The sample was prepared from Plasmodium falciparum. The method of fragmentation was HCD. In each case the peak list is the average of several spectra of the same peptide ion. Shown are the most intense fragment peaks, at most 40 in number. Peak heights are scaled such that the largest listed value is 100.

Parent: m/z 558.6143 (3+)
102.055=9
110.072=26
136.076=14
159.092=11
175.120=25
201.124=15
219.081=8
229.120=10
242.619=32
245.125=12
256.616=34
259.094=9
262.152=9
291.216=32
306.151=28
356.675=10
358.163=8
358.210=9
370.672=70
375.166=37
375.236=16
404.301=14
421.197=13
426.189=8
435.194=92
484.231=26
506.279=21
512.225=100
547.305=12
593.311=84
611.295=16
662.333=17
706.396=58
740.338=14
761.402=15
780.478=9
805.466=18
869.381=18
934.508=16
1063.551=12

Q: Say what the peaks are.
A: {"immonium E": 102.055, "immonium H": 110.072, "y1": 175.120, "int(LS)": 201.124, "int(SM)": 219.081, "int(VE)": 229.120, "y2-NH3": 245.125, "b3++": 256.616, "int(EE)": 259.094, "y2": 262.152, "b4++": 306.151, "int(VEE)": 358.163, "y3-NH3": 358.210, "b5++": 370.672, "b2": 375.166, "y3": 375.236, "b6-H2O++": 426.189, "b6++": 435.194, "a3": 484.231, "y4": 506.279, "b3": 512.225, "y5": 593.311, "b4": 611.295, "y6": 706.396, "b5": 740.338, "y7": 805.466, "b6": 869.381, "y8": 934.508, "y9": 1063.551}

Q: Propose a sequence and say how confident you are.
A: {"(itraq4)-DDHVEEVLSMLSR": "high, 99%"}

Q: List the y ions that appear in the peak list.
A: y1, y2, y3, y4, y5, y6, y7, y8 and y9.